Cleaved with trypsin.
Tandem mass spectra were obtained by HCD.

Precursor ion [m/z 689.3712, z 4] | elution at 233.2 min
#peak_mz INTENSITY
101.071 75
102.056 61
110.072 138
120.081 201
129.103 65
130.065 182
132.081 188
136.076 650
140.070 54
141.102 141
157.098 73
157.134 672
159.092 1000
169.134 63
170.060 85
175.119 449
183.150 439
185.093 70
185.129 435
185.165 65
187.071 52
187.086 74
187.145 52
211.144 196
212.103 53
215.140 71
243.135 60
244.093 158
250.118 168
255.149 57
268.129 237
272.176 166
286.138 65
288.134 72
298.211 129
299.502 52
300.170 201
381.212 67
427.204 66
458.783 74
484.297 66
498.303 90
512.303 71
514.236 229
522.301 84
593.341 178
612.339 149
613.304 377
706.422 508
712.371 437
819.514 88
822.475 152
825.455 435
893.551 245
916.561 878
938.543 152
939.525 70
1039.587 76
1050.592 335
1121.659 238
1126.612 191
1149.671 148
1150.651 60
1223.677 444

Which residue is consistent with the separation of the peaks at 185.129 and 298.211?
The residue mass of leucine or isoleucine (L/I) is 113.084, which matches the gap of 113.082.

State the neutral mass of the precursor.
First m/z − 1.00728, then × 4: 2753.456 Da.

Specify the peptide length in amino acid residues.
23 residues long.

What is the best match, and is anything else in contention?
AILWLENYLQTWPSTILVVSHDR
Estimated probability: 99%
Other possibilities: none close

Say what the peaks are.
159.09 W immonium | 157.13 a2 | 136.08 Y immonium | 175.12 y1 | 1223.68 y11 | 712.37 y6 | 185.13 b2 | 825.46 y7 | 613.30 y5 | 268.13 internal-PST-18 | 514.24 y4 | 300.17 internal-LW | 1126.61 y10 | 272.18 internal-LW-28 | 244.09 internal-EN | 938.54 y8 | 612.34 y11^2 | 110.07 H immonium | 298.21 b3 | 1039.59 y9 | 101.07 Q immonium | 157.10 internal-PS-28 | 288.13 internal-TW | 215.14 internal-TI | 185.09 internal-PS | 427.20 y3 | 484.30 b4 | 286.14 internal-PST | 102.06 E immonium | 243.14 internal-LE | 187.15 internal-TI-28